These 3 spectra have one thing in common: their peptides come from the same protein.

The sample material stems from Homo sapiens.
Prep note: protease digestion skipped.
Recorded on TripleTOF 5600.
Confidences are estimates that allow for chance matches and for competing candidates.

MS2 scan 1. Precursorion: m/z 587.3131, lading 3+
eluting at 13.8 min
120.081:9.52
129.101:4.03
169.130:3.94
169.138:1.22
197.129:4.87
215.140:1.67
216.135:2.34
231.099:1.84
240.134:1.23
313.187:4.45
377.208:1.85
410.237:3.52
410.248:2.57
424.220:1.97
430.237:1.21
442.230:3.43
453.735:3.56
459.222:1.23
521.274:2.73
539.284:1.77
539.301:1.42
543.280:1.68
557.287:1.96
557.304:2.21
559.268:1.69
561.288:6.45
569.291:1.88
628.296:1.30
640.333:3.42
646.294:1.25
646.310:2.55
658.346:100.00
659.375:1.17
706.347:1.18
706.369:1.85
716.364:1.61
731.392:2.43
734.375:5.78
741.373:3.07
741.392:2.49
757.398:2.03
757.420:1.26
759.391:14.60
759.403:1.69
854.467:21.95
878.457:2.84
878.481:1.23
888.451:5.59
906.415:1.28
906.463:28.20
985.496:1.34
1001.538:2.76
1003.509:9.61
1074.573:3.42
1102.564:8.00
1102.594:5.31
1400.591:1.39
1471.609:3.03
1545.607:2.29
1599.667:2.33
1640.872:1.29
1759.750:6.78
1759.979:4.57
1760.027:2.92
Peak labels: [(377.208, "y3"), (561.288, "y5"), (658.346, "y6"), (757.420, "y7"), (854.467, "y8"), (1001.538, "y9"), (430.237, "b4"), (559.268, "b5"), (646.310, "b6"), (759.391, "b7"), (906.463, "b8"), (453.735, "b8++"), (1003.509, "b9"), (1102.564, "b10"), (1640.872, "b15"), (231.099, "y2-H2O"), (543.280, "y5-H2O"), (640.333, "y6-H2O"), (628.296, "b6-H2O"), (741.373, "b7-H2O"), (888.451, "b8-H2O"), (985.496, "b9-H2O"), (731.392, "a7"), (878.457, "a8"), (169.138, "PV-CO internal"), (197.129, "PV internal"), (216.135, "SK internal"), (313.187, "PSK internal"), (410.248, "PPSK internal"), (442.230, "PSKE internal"), (539.284, "PPSKE internal"), (120.081, "imm. F")]
Match: TAKEESLFPVPPSKET (prob. 99%)

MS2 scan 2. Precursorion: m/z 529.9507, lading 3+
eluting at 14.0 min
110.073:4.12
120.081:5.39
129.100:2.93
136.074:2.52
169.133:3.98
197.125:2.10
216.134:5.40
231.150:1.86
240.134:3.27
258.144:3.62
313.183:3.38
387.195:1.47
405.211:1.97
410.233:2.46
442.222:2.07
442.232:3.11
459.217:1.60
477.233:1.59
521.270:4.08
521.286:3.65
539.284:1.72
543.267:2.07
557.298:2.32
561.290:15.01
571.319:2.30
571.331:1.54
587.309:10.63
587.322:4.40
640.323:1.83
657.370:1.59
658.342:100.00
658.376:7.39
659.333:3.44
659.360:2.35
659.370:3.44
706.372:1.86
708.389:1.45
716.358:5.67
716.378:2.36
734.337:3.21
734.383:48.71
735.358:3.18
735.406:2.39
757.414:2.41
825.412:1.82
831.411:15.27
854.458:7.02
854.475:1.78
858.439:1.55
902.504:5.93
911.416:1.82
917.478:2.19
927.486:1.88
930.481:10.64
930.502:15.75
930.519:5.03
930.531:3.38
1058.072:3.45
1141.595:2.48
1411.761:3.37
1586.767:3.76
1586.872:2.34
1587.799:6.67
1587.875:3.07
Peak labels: [(561.290, "y5"), (658.342, "y6"), (757.414, "y7"), (854.458, "y8"), (258.144, "b2"), (387.195, "b3"), (587.309, "b5"), (734.383, "b6"), (831.411, "b7"), (930.502, "b8"), (543.267, "y5-H2O"), (640.323, "y6-H2O"), (240.134, "b2-H2O"), (716.358, "b6-H2O"), (706.372, "a6"), (902.504, "a8"), (216.134, "SK internal"), (313.183, "PSK internal"), (442.232, "PSKE internal"), (459.217, "EESL internal"), (477.233, "ESLF internal"), (539.284, "PPSKE internal"), (120.081, "imm. F")]
Match: KEESLFPVPPSKET (prob. 99%)

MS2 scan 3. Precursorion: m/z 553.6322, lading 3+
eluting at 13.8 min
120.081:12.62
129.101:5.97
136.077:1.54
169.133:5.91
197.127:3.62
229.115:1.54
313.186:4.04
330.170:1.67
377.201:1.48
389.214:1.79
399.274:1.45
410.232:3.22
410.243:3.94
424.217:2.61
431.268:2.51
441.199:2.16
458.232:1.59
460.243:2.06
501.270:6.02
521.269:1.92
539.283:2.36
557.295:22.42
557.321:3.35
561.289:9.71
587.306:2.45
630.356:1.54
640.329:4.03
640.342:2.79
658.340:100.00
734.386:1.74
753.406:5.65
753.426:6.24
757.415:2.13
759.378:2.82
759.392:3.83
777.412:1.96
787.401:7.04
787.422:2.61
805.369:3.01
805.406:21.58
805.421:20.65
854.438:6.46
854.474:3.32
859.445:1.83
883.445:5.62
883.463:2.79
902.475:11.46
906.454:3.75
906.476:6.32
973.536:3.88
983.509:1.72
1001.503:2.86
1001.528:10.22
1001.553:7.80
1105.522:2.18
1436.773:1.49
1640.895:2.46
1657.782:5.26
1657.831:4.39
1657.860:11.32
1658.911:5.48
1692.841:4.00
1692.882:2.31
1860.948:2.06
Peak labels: [(377.201, "y3"), (561.289, "y5"), (757.415, "y7"), (854.474, "y8"), (458.232, "b4"), (658.340, "b6"), (805.406, "b7"), (902.475, "b8"), (1001.528, "b9"), (501.270, "b9++"), (441.199, "b4-NH3"), (640.329, "b6-H2O"), (787.401, "b7-H2O"), (983.509, "b9-H2O"), (630.356, "a6"), (777.412, "a7"), (973.536, "a9"), (169.133, "PV-CO internal"), (197.127, "PV internal"), (313.186, "PSK internal"), (330.170, "ESL internal"), (410.243, "PPSK internal"), (539.283, "PPSKE internal"), (120.081, "imm. F")]
Match: AKEESLFPVPPSKET (prob. 99%)

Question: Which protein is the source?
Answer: Tumor necrosis factor receptor superfamily member 27 (EDA2R, Q9HAV5).

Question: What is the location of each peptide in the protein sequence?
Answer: TAKEESLFPVPPSKET (183-198), AKEESLFPVPPSKET (184-198), KEESLFPVPPSKET (185-198).

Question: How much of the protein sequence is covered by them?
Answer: Covered: 16 of 297 residues = 5%.